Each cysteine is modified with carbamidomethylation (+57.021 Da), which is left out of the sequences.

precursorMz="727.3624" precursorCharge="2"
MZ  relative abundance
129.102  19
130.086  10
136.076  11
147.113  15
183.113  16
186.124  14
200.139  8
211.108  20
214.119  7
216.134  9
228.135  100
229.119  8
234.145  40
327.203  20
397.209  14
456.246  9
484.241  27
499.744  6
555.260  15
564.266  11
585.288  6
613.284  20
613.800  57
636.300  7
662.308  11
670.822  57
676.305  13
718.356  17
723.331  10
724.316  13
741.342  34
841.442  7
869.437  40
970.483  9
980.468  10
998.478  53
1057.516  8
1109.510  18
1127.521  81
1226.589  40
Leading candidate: LNVEEKQESYSK
Estimated confidence: secure, 99%
Formula: C62H100N16O24
Calculated mass: 1452.7096 Da
Precursor mass error: +0.4 ppm
Matched intensity: 96%
Bond coverage: 11 of 11
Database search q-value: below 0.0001
Precursor neutral mass: 1452.710 Da
Peak labels: 228.135 = b2, 1127.521 = y9, 613.800 = y10^2, 670.822 = y11^2, 998.478 = y8, 234.145 = y2, 1226.589 = y10, 869.437 = y7, 741.342 = y6, 484.241 = y4, 613.284 = y5, 211.108 = b2-NH3, 327.203 = b3, 129.102 = y1-H2O, 1109.510 = y9-H2O, 718.356 = prec-H2O^2, 147.113 = y1, 555.260 = y9-H2O^2, 186.124 = NV-CO internal, 397.209 = y3, 724.316 = y6-NH3, 564.266 = y9^2, 136.076 = imm Y, 662.308 = y11-NH3^2, 980.468 = y8-H2O, 723.331 = y6-H2O, 130.086 = y1-NH3, 216.134 = y2-H2O, 970.483 = b8, 456.246 = b4, 200.139 = a2, 1057.516 = b9, 229.119 = VE internal, 214.119 = NV internal, 841.442 = b7, 585.288 = b5, 499.744 = y8^2

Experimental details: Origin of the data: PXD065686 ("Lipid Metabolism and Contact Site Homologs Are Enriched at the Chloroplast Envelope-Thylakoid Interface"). Species: Lathyrus oleraceus. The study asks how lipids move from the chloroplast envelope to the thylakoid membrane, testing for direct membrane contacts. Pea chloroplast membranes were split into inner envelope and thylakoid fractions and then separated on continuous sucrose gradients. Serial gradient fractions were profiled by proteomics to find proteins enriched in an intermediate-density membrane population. Conditions of this sample: material: chloroplast membrane fraction; extract: sucrose gradient membrane fraction, in-gel tryptic digest. Digestion protease: trypsin. Analysis was carried out on Orbitrap Eclipse.